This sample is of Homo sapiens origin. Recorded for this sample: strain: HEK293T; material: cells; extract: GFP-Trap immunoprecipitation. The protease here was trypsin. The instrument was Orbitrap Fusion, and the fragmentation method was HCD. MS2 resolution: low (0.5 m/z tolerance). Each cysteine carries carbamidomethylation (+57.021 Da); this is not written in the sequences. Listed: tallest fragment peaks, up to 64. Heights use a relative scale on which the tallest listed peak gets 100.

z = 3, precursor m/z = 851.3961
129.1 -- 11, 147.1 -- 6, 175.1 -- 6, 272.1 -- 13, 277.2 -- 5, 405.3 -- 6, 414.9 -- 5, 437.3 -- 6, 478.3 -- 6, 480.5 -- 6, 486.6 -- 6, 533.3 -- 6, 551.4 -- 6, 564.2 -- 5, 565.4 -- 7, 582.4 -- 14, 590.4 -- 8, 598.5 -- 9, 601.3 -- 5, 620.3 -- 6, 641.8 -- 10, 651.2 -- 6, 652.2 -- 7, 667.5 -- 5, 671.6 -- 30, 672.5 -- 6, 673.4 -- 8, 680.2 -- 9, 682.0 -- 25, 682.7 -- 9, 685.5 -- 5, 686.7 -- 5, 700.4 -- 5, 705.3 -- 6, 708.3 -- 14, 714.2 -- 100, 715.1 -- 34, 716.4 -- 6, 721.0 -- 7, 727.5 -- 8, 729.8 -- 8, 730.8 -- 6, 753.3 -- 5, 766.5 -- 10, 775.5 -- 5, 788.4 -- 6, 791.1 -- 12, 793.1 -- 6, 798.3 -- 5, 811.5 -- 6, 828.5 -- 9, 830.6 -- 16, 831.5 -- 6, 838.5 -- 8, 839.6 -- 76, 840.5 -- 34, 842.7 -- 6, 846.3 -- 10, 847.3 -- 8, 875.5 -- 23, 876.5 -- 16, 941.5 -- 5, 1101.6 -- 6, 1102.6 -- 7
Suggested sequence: M[Oxidation]EQKENVPPGPEVCITHQEGEK
Confidence in the match: confident, 99%
Modified residues: oxidation on M1
Source protein: LIM domain and actin-binding protein 1 (LIMA1, Q9UHB6)
Location: 303-324
Observed mass: 2551.166 Da
Order not fixed by the main ion series: M1-E2, E5-V7, P9-G10, P11-V13, Q18-E21
Peak assignments: [(147.1, "y(1)"), (590.4, "y(5)"), (727.5, "y(6)"), (828.5, "y(7)"), (414.9, "y(7)++"), (941.5, "y(8)"), (1101.6, "y(9)"), (551.4, "y(9)++"), (714.2, "y(12)++"), (791.1, "y(14)++"), (839.6, "y(15)++"), (277.2, "b(2)"), (405.3, "b(3)"), (533.3, "b(4)"), (875.5, "b(7)"), (129.1, "y(1)-H2O"), (811.5, "y(7)-NH3"), (830.6, "y(15)-H2O++"), (876.5, "b(7) isotope")]